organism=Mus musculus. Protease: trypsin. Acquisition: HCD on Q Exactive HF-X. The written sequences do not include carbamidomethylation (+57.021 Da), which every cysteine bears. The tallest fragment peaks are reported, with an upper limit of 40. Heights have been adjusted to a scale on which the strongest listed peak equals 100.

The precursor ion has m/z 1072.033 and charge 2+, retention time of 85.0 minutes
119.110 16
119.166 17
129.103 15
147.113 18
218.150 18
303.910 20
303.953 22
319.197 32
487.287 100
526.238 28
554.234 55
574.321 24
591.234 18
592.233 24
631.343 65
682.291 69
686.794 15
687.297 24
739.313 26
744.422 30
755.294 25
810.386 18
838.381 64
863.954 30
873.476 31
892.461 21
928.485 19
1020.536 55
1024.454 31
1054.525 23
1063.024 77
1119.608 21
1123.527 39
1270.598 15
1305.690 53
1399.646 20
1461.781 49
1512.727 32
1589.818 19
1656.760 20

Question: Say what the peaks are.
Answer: 147.113 is y1 | 218.150 is y2 | 319.197 is y3 | 487.287 is y5 | 574.321 is y6 | 631.343 is y7 | 744.422 is y8 | 873.476 is y9 | 1020.536 is y10 | 1119.608 is y11 | 1305.690 is y12 | 1461.781 is y14 | 1589.818 is y15 | 863.954 is y16²⁺ | 892.461 is y17²⁺ | 554.234 is b6 | 682.291 is b7 | 739.313 is b8 | 838.381 is b9 | 1024.454 is b10 | 1123.527 is b11 | 1270.598 is b12 | 1399.646 is b13 | 1512.727 is b14 | 1656.760 is b16 | 129.103 is y1-H2O | 526.238 is a6 | 810.386 is a9 | 1063.024 is precursor-H2O²⁺

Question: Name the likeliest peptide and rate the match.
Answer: SSNAGHQGVWVFEIGSPATAK
Confidence: 99%
Other possibilities: none